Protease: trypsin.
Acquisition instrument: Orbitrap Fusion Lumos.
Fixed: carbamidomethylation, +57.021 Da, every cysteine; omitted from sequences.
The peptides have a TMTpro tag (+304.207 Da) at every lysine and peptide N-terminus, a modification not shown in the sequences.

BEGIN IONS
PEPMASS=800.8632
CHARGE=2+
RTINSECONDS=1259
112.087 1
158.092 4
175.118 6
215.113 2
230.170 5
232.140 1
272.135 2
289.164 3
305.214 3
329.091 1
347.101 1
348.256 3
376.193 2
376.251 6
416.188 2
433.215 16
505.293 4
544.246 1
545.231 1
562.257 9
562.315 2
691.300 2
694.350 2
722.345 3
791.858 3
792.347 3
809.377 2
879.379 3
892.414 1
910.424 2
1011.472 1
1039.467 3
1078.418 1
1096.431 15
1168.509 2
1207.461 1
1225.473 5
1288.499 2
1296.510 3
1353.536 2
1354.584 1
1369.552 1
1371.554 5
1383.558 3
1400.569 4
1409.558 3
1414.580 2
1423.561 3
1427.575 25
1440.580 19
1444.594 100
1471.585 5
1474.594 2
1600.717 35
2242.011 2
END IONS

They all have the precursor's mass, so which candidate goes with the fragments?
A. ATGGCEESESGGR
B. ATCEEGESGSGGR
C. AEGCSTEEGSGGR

C, peptide AEGCSTEEGSGGR.

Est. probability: 0.99
Identified fragments: imm. R-17 (112.087); y1-17 (158.092); y1 (175.118); y2-17 (215.113); y2 (232.140); y3-17 (272.135); y3 (289.164); whole tag (305.214); EGC-18 internal (329.091); EGC internal (347.101); a1 (348.256); y4 (376.193); b1 (376.251); y5-17 (416.188); y5 (433.215); b2 (505.293); y6-18 (544.246); y6-17 (545.231); y6 (562.257); b3 (562.315); y7 (691.300); a4 (694.350); b4 (722.345); p-18(2+) (791.858); y8 (792.347); b5 (809.377); y9 (879.379); b6-18 (892.414); b6 (910.424); a7 (1011.472); b7 (1039.467); y11-18 (1078.418); y11 (1096.431); b8 (1168.509); y12-18 (1207.461); y12 (1225.473); p (1600.717)